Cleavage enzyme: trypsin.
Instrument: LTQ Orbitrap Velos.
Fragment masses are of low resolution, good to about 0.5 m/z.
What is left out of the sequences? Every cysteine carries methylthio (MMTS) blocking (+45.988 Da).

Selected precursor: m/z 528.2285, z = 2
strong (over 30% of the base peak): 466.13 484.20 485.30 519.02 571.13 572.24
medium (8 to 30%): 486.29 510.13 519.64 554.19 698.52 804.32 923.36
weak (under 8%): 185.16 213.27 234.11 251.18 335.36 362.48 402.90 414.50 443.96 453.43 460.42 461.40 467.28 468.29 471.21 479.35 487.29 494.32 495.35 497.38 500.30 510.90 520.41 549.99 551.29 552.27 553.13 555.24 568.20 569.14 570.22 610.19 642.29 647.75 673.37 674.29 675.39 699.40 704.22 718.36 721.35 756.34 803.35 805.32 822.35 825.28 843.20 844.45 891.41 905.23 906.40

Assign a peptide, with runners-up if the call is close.
VISNASCTTN, 99%

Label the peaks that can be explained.
519.02: precursor-H2O^2
485.30: b5
571.13: y5
484.20: y4
466.13: y4-H2O
923.36: b9
554.19: y5-NH3 or b6-H2O
486.29: b5+i
804.32: b8-H2O
335.36: y3
721.35: b7
468.29: b5-NH3
704.22: b7-NH3
825.28: y8-H2O
553.13: y5-H2O
822.35: b8
642.29: y6
756.34: y7
213.27: b2
234.11: y2
185.16: a2

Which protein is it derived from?
Glyceraldehyde-3-phosphate dehydrogenase (BEMITA_LOCUS8177, M9V879), residues 143 to 152.

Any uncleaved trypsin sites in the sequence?
None were missed.

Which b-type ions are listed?
b2, b5, b7, b8 and b9.